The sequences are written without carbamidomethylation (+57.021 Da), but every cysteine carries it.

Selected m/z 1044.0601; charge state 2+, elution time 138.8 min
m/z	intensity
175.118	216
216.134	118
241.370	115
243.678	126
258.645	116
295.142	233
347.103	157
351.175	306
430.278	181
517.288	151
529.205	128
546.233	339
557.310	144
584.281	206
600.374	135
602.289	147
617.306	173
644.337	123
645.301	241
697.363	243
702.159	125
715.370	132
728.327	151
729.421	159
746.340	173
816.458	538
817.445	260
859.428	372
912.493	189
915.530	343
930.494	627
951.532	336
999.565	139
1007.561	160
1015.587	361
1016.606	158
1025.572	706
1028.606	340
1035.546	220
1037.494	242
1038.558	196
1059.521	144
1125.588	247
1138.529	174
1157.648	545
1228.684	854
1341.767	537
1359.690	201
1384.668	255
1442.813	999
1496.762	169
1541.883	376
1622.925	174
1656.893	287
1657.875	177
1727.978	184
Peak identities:
y14	1442.813
y12	1228.684
y11	1157.648
y8	816.458
y13	1341.767
y15	1541.883
b8	859.428
y9	915.530
y10	1028.606
b5	546.233
y16	1656.893
b6	645.301
p-NH3^2+	1035.546
y1	175.118
y17	1727.978
y4	430.278
a6	617.306
b7	746.340
y7	729.421
internal CAD	347.103
b7-H2O	728.327
b10	1059.521
b5-NH3	529.205
Call: KACADVTLAELVSGLEVVGR, 99%
Chemical formula: C89H155N25O30S; Calculated monoisotopic mass: 2086.1092 Da; Precursor mass error: -1.7 ppm; Bond coverage: 13 of 19; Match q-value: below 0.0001; From protein: Guanine nucleotide-binding protein G(I)/G(S)/G(T) subunit beta-3 (GNB3, P16520); Protein positions: 23-42; Observed mass: 2086.106 Da

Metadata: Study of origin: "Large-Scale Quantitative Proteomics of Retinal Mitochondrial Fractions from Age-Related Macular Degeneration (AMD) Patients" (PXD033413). The analysed material came from Homo sapiens. Experimental condition: material: retinal pigment epithelium, organelle-enriched fraction; clinical group: no AMD (Minnesota Grading System stage 1). The protease used was trypsin. Acquisition instrument: Orbitrap Fusion Lumos.